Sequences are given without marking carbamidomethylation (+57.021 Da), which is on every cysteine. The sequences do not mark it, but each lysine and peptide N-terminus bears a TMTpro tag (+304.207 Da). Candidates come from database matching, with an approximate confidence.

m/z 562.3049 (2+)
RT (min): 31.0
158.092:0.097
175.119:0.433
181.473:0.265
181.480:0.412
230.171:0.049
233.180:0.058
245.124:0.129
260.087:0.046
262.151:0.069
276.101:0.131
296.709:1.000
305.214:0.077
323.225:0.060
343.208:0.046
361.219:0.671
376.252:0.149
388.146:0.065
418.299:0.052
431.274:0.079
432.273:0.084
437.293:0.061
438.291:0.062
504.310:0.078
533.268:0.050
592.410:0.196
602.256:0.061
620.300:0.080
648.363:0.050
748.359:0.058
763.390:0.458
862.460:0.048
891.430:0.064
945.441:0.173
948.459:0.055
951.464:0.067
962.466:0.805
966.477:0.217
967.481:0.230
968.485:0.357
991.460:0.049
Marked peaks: 175.119 is y1; 262.151 is y2; 361.219 is y3; 533.268 is y5; 620.300 is y6; 748.359 is y7; 376.252 is b1; 504.310 is b2; 648.363 is b4; 763.390 is b5; 862.460 is b6; 158.092 is y1-NH3; 245.124 is y2-NH3; 343.208 is y3-H2O; 260.087 is internal-SGD; 388.146 is internal-QSGD; 305.214 is whole tag
Proposed peptide: AQSGDVSR
Match probability: 99%
Chemical formula: C39[13C]7H79N13[15N]2O17; Calculated monoisotopic mass: 1122.5954 Da; Error: -0.1 ppm; Observed mass: 1122.595 Da; Residues the ladder does not order: none

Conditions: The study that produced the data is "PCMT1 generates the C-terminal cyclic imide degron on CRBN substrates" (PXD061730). The study's record names Homo sapiens and Mus musculus. Conditions of this sample: run type: fraction series; material: hippocampus; tmt channels: wild type and Crbn knockout mice (4 each); fraction: 7. The sample was digested using trypsin. Fragmentation by HCD; spectra measured on Orbitrap Eclipse.